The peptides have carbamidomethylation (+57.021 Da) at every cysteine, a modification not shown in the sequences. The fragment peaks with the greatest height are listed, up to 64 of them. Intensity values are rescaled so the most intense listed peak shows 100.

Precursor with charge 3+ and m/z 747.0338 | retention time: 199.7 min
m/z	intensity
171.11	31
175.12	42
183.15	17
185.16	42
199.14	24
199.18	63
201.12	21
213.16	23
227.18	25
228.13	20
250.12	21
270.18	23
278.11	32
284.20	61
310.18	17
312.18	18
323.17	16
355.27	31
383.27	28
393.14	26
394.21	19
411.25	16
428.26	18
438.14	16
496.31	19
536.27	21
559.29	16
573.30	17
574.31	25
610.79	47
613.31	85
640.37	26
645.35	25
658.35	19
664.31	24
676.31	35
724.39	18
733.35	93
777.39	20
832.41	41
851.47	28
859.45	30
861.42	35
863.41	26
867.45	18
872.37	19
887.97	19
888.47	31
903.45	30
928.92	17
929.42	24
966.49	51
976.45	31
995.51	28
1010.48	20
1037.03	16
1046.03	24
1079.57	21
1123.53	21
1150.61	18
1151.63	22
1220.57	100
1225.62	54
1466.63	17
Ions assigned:
y1 +R: 175.12
y2 +H: 312.18
y3 +V: 411.25
y4 +Y: 574.31
y5 +A: 645.35
y7 +SE: 861.42
y8 +D: 976.45
y10 +PF: 1220.57
y10(2+): 610.79
y11(2+) +M: 676.31
y12 +D: 1466.63
y14(2+) +NY: 872.37
y15(2+) +I: 928.92
b2 +IG: 171.11
b3 +L: 284.20
b4 +V: 383.27
a4: 355.27
int(GLV): 270.18
int(NYD): 393.14
y15(2+) 13C: 929.42
Possible sequences: {"IGLVINYDMPFDSEAYVHR": "99%"}
PTMs: none; Molecular formula: C102H151N25O30S; Mass error: +0.7 ppm; Share of listed intensity explained: 35%; Backbone bonds with an ion: 14 of 18; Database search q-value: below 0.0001; Neutral mass: 2238.080 Da

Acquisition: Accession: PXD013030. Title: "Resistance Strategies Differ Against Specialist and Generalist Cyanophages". Experimental condition: organism: Synechococcus; treatment: uninfected. The digesting enzyme was trypsin. The instrument was Q Exactive, and the fragmentation method was HCD.